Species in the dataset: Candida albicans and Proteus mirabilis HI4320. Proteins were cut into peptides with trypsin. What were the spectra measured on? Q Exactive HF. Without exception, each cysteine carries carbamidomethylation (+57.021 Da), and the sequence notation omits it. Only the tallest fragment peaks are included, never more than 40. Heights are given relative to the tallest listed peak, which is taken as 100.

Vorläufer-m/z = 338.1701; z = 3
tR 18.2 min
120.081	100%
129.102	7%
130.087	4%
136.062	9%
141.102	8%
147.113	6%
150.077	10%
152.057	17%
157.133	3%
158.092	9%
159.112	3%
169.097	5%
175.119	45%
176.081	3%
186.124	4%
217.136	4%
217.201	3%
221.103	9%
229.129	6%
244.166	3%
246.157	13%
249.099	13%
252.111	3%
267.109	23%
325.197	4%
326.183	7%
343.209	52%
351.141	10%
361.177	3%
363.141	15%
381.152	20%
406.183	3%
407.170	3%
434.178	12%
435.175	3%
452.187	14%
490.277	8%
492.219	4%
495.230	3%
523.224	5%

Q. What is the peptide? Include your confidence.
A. EHNAAFPAR
Assignment confidence: 0.99

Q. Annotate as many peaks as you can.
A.
  120.081 imm. F
  141.102 int(PA-CO)
  158.092 y1-NH3
  169.097 int(PA)
  175.119 y1
  229.129 y2-NH3
  246.157 y2
  249.099 b2-H2O
  252.111 int(HN)
  267.109 b2
  325.197 y3-H2O
  326.183 y3-NH3
  343.209 y3
  363.141 b3-H2O
  381.152 b3
  434.178 b4-H2O
  452.187 b4
  490.277 y4
  495.230 a5
  523.224 b5

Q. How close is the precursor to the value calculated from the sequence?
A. Calc. m/z 338.1702, error -0.2 ppm.